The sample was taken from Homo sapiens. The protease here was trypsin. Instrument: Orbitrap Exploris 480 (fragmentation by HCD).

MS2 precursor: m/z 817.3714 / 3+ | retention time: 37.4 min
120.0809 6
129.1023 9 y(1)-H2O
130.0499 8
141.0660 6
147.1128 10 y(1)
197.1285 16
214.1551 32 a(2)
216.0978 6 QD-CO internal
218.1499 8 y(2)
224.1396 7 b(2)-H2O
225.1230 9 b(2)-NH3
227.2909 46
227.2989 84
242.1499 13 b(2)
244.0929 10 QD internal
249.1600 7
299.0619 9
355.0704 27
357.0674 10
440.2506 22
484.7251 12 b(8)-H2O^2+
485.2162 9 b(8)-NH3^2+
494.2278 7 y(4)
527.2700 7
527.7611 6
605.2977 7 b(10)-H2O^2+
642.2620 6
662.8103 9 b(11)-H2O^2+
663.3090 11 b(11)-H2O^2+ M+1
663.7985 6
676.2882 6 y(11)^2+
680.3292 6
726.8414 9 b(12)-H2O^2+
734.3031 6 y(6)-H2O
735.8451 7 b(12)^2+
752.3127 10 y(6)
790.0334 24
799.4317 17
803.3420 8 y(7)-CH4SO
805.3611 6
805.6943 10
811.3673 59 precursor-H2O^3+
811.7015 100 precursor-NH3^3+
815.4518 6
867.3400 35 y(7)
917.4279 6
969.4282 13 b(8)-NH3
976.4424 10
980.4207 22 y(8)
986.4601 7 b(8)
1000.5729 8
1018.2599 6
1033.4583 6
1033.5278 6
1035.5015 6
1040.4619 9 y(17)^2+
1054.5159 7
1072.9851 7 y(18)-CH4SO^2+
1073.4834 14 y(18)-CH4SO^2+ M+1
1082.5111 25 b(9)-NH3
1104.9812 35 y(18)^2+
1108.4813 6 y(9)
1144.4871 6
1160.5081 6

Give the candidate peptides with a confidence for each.
QLEEERNSLQDQLDEEM[Oxidation]EAK [firm]